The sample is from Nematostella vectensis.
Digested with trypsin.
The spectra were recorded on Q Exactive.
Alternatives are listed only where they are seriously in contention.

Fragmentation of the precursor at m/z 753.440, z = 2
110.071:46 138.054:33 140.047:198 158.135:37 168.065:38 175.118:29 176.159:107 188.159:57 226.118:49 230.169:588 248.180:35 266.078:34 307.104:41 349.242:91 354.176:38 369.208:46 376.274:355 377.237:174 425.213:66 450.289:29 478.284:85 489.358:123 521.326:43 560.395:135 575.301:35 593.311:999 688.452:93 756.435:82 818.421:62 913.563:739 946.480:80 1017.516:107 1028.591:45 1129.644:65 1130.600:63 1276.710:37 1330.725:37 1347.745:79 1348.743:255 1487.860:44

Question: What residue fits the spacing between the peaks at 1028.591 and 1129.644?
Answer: The gap equals 101.053 and corresponds to threonine (T), which has a residue mass of 101.048.

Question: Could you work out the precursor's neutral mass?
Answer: Evaluating 2 × (m/z − 1.00728) gives 1504.865 Da.

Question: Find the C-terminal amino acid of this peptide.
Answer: It is lysine (K).

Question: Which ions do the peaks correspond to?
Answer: y1 at 376.274 | y2 at 489.358 | y3 at 560.395 | y4 at 688.452 | y6 at 913.563 | y7 at 1028.591 | y8 at 1129.644 | b1 at 377.237 | b2 at 478.284 | b3 at 593.311 | b5 at 818.421 | b6 at 946.480 | b7 at 1017.516 | b8 at 1130.600 | b3-H2O at 575.301 | a1 at 349.242 | a2 at 450.289 | int PQ at 226.118 | int PQQ at 354.176 | int PQQA at 425.213 | intact tag at 230.169

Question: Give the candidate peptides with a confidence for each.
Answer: [TMT6plex]-FTDPQQAIK[TMT6plex] (99%)

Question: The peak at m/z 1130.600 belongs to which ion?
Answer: The ion at m/z 1130.600 is b8, corresponding to the first 8 residues (FTDPQQAI), charge 1+.